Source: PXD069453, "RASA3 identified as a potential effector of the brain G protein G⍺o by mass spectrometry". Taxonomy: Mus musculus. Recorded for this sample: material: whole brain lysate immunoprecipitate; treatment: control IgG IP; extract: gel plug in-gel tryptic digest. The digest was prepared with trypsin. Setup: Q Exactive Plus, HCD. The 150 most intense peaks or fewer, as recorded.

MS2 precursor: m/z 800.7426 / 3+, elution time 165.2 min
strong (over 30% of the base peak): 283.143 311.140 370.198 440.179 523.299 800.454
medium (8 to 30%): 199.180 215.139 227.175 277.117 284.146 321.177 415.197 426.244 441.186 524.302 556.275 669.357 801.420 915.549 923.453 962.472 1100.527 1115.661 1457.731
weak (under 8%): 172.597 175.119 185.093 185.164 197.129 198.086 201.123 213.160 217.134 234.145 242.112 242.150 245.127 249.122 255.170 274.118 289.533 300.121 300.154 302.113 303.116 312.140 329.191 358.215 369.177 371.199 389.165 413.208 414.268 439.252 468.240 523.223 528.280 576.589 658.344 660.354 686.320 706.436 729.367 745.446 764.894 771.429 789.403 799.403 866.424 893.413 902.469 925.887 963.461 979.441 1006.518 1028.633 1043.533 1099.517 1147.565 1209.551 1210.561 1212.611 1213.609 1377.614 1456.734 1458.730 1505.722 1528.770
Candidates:
* [Acetyl]-LVDWIILQC[Carbamidomethyl]AEDIEHPPPGR [90%]
Monoisotopic mass: 2399.1944 Da; Mass error: +4.8 ppm; Share of listed intensity explained: 32%; Bonds covered: 12 of 19; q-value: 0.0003; Precursor neutral mass: 2399.206 Da; Stretches of unproven order: L1-V2, I6-Q8, C9-D12, P18-G19
Matched peaks: 175.119 [y1]; 329.191 [y3]; 426.244 [y4]; 523.299 [y5]; 660.354 [y6]; 789.403 [y7]; 902.469 [y8]; 1377.614 [y12]; 866.424 [y15^2]; 255.170 [b2]; 370.198 [b3]; 556.275 [b4]; 669.357 [b5]; 227.175 [a2]; 528.280 [a4]; 415.197 [internal DWI]; 371.199 [b3 isotope]; 524.302 [y5 isotope]